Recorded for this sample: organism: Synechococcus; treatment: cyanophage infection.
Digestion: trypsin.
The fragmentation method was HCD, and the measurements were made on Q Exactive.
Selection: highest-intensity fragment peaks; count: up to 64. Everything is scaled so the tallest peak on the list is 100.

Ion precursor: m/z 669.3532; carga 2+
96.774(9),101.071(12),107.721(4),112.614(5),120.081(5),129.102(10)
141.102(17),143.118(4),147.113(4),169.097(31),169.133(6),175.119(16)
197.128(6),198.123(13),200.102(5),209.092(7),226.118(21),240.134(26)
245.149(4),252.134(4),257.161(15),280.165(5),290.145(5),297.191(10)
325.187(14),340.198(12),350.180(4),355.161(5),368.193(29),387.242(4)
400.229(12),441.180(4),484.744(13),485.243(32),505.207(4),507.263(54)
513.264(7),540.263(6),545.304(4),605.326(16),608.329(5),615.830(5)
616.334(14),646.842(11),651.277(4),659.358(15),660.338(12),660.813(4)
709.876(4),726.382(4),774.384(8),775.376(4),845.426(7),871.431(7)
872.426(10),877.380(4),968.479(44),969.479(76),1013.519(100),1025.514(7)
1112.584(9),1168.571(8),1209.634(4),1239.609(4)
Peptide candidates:
  (+57.02)-APVPAADMKPGAR (prob. 80%)
  anything else (prob. 20%)
Measured neutral mass: 1336.692 Da
Assignments: 101.071 a1+, 175.119 y1+, 198.123 a2+, 226.118 b2+, 240.134 int(PAA), 297.191 a3+, 325.187 b3+, 355.161 int(PAAD), 400.229 y4+, 507.263 y10++, 605.326 y12++, 659.358 y6+, 660.338 precursor-H2O++, 774.384 y7+, 845.426 y8+, 1013.519 y10+, 1112.584 y11+, 1209.634 y12+